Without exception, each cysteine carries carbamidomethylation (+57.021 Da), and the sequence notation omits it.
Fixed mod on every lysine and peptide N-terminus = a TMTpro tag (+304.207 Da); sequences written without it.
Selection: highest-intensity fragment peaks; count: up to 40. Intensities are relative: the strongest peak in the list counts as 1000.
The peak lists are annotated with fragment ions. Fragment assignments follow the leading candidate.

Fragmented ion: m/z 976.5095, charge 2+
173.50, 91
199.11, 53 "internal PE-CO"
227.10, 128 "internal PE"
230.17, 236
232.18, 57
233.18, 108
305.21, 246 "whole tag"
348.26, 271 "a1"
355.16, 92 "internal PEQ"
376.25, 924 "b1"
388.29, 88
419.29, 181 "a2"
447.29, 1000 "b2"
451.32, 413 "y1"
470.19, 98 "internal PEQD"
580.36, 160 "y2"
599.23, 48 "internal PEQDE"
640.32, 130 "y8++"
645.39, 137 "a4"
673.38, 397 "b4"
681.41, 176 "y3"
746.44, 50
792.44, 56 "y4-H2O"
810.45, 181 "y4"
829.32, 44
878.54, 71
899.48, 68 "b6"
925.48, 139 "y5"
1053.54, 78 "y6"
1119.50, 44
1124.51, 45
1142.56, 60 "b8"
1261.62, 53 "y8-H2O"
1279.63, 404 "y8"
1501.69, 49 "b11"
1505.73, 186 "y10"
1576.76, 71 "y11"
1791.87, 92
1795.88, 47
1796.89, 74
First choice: AAPEPEQDETEK - 0.99
Modified residues: only the fixed ones
Calculated monoisotopic mass: 1951.0031 Da
Backbone bonds with an ion: 9 of 11
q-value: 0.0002
Order taken from the database: P3-E4, P5-E6

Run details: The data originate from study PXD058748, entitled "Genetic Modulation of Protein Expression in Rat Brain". The sample comes from Rattus norvegicus. Conditions of this sample: material: whole brain. The proteins were cleaved with trypsin. Note that the data were acquired on Orbitrap Fusion with HCD fragmentation.